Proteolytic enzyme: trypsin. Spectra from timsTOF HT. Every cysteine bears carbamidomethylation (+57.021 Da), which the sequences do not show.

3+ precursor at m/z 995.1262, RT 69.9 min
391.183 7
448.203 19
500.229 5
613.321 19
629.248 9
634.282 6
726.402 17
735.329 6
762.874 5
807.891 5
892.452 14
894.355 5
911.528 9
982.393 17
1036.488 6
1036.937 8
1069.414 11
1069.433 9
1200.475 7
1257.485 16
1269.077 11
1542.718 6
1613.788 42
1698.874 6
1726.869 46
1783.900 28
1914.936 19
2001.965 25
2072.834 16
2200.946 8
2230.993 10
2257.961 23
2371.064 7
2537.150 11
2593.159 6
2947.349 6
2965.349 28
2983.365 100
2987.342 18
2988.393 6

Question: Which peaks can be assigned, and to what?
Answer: 391.183 (y3); 448.203 (y4); 634.282 (y5); 735.329 (y6); 982.393 (y8); 1069.433 (y9); 1200.475 (y10); 1257.485 (y11); 629.248 (y11^2); 2072.834 (y19); 1036.937 (y19^2); 2200.946 (y20); 2257.961 (y21); 2371.064 (y22); 500.229 (b5); 613.321 (b6); 726.402 (b7); 911.528 (b9); 1542.718 (b15); 1613.788 (b16); 1726.869 (b17); 1783.900 (b18); 892.452 (b18^2); 1914.936 (b19); 2001.965 (b20); 2593.159 (b25); 2537.150 (y24-H2O); 1269.077 (y24-H2O^2); 762.874 (b15-H2O^2); 1036.488 (b21-NH3^2); 2230.993 (b22-H2O); 1698.874 (a17); 2983.365 (parent)

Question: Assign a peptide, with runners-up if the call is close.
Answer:
  AEVEAILGKPTECSGALGMSSCTWGDEK (confidence 99%)

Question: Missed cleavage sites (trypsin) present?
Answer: No, none.

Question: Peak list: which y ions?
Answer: y3, y4, y5, y6, y8, y9, y10, y11, y19, y20, y21 and y22.

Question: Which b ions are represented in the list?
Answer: b5, b6, b7, b9, b15, b16, b17, b18, b19, b20 and b25.